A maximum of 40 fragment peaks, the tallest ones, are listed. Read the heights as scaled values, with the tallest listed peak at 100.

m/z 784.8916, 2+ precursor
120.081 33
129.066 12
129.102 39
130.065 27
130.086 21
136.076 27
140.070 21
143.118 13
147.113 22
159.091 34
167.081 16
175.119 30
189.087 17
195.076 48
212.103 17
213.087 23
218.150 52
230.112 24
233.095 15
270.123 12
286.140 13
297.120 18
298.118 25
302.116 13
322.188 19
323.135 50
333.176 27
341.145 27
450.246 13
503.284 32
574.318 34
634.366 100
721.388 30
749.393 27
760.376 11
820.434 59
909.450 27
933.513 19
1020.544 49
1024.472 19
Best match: STMTQSLADALQFR - 99%
Mods: none
Molecular formula: C66H109N19O23S
Theoretical neutral mass: 1567.7664 Da
Intensity explained: 34%
Backbone bonds with an ion: 9 of 13
Protein: Deoxyadenosine/deoxycytidine kinase (dck, A0A0B6AK88)
Position in protein: 27-40
Residues whose order the peaks leave open: S1-T2, M3-Q5, A10-L11
Peak identities:
* 120.081 = Imm-F
* 175.119 = y(1)
* 189.087 = b(2)
* 302.116 = b(3)-H2O
* 322.188 = y(2)
* 450.246 = y(3)
* 634.366 = y(5)
* 749.393 = y(6)
* 820.434 = y(7)
* 933.513 = y(8)
* 1020.544 = y(9)
Another precursor seems to contribute: ETQWDGMFAGLDAK [z=2] - y(1) 147.113, y(2) 218.150, y(3) 333.176, y(5) 503.284, y(6) 574.318, y(7) 721.388, y(9) 909.450, y(10) 1024.472

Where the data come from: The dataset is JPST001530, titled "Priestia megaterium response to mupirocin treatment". The sample analysed here came from Priestia megaterium NBRC 15308 = ATCC 14581. Proteomic analysis of Priestia megaterium cells on a Q Exactive mass spectrometer. Sample details: strain: NBRC 15308 (ATCC 14581). For digestion, trypsin was used. Analysis was carried out on Q Exactive.